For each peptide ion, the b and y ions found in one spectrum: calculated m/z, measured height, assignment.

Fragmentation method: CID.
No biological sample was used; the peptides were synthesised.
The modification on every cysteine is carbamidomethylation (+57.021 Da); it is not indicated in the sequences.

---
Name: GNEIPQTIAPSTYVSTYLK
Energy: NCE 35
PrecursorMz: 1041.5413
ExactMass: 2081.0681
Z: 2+
peak_list:
- [1668.884, 30, "y15"]
- [1571.832, 2, "y14"]
- [1471.743, 1, "b14"]
- [1443.773, 5, "y13"]
- [1342.725, 9, "y12"]
- [1229.641, 62, "y11"]
- [1209.611, 1, "b12"]
- [1158.604, 40, "y10"]
- [1108.563, 1, "b11"]
- [1021.531, 1, "b10"]
- [956.009, 1, "y17++"]
- [924.479, 13, "b9"]
- [873.472, 2, "y7"]
- [853.441, 14, "b8"]
- [834.946, 100, "y15++"]
- [740.357, 3, "b7"]
- [722.390, 2, "y13++"]
- [611.340, 3, "y5"]
- [524.308, 1, "y4"]
- [511.251, 4, "b5"]
- [414.198, 3, "b4"]
- [301.114, 1, "b3"]

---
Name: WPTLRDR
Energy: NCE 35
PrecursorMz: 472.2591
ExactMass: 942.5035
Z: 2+
peak_list:
- [769.399, 100, "b6"]
- [757.432, 5, "y6"]
- [660.379, 7, "y5"]
- [654.372, 6, "b5"]
- [559.331, 5, "y4"]
- [498.271, 4, "b4"]
- [446.247, 18, "y3"]
- [385.187, 8, "b3"]
- [379.219, 50, "y6++"]
- [330.693, 26, "y5++"]
- [290.146, 6, "y2"]
- [284.139, 5, "b2"]
- [280.169, 2, "y4++"]
- [175.119, 54, "y1"]

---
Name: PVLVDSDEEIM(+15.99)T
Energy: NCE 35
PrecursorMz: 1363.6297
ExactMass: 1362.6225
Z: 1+
peak_list:
- [1266.577, 2, "y11"]
- [1244.572, 79, "b11"]
- [1167.509, 6, "y10"]
- [1097.536, 100, "b10"]
- [1054.424, 6, "y9"]
- [984.452, 78, "b9"]
- [955.356, 5, "y8"]
- [855.409, 16, "b8"]
- [840.329, 5, "y7"]
- [726.367, 23, "b7"]
- [611.340, 4, "b6"]
- [524.308, 15, "b5"]
- [409.281, 3, "b4"]

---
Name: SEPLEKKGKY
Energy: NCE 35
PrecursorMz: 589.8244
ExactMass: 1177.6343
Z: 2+
peak_list:
- [962.567, 9, "y8"]
- [865.514, 2, "y7"]
- [812.451, 1, "b7"]
- [752.430, 4, "y6"]
- [623.388, 4, "y5"]
- [556.261, 2, "b5"]
- [499.287, 24, "b9++"]
- [495.293, 2, "y4"]
- [481.787, 100, "y8++"]
- [367.198, 1, "y3"]
- [217.082, 3, "b2"]

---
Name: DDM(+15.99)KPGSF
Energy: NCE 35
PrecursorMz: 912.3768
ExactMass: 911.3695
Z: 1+
peak_list:
- [797.350, 26, "y7"]
- [747.298, 10, "b7"]
- [682.323, 100, "y6"]
- [660.266, 2, "b6"]
- [603.244, 2, "b5"]
- [535.287, 8, "y5"]
- [506.192, 9, "b4"]
- [407.193, 19, "y4"]
- [378.097, 24, "b3"]

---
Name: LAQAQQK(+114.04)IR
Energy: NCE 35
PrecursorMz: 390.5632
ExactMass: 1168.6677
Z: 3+
peak_list:
- [857.495, 1, "y6"]
- [786.458, 1, "y5"]
- [658.399, 11, "y4"]
- [640.341, 2, "b6"]
- [530.341, 23, "y3"]
- [528.799, 99, "y8++"]
- [512.283, 9, "b5"]
- [493.281, 100, "y7++"]
- [441.743, 5, "b7++"]
- [429.251, 31, "y6++"]
- [393.733, 1, "y5++"]
- [329.703, 9, "y4++"]
- [313.187, 10, "b3"]
- [288.203, 29, "y2"]
- [265.674, 5, "y3++"]
- [185.128, 28, "b2"]
- [175.119, 7, "y1"]

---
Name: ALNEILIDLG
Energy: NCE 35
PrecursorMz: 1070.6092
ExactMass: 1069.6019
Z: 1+
peak_list:
- [995.577, 100, "b9"]
- [882.493, 33, "b8"]
- [767.466, 21, "b7"]
- [654.382, 12, "b6"]
- [541.298, 3, "b5"]

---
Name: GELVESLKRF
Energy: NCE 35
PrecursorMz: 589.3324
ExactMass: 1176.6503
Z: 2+
peak_list:
- [1012.579, 4, "b9"]
- [991.594, 11, "y8"]
- [878.509, 32, "y7"]
- [856.477, 2, "b8"]
- [779.441, 100, "y6"]
- [728.383, 5, "b7"]
- [650.398, 61, "y5"]
- [615.298, 4, "b6"]
- [563.366, 18, "y4"]
- [560.822, 14, "y9++"]
- [528.266, 7, "b5"]
- [506.793, 58, "b9++"]
- [496.300, 69, "y8++"]
- [450.282, 24, "y3"]
- [439.758, 35, "y7++"]
- [428.742, 4, "b8++"]
- [399.224, 11, "b4"]
- [390.224, 8, "y6++"]
- [325.703, 2, "y5++"]
- [322.187, 18, "y2"]
- [300.155, 39, "b3"]
- [187.071, 12, "b2"]
- [166.086, 1, "y1"]

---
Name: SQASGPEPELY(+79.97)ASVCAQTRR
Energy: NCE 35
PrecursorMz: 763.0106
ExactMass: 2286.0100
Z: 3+
peak_list:
- [1036.467, 100, "y18++"]
- [1000.948, 75, "y17++"]
- [957.432, 59, "y16++"]
- [928.922, 60, "y15++"]
- [880.395, 4, "y14++"]
- [815.874, 23, "y13++"]
- [791.394, 1, "y6"]
- [754.337, 8, "b8"]
- [702.826, 1, "y11++"]
- [657.284, 3, "b7"]
- [431.188, 2, "b5"]
- [396.201, 1, "y6++"]
- [374.167, 3, "b4"]
- [287.135, 5, "b3"]
- [216.098, 2, "b2"]

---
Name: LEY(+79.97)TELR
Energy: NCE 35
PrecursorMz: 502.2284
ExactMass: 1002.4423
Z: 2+
peak_list:
- [890.366, 15, "y6"]
- [829.338, 2, "b6"]
- [761.323, 100, "y5"]
- [716.254, 11, "b5"]
- [587.211, 2, "b4"]
- [518.293, 13, "y4"]
- [486.164, 12, "b3"]
- [445.686, 10, "y6++"]
- [417.246, 4, "y3"]
- [288.203, 28, "y2"]
- [243.134, 23, "b2"]
- [175.119, 4, "y1"]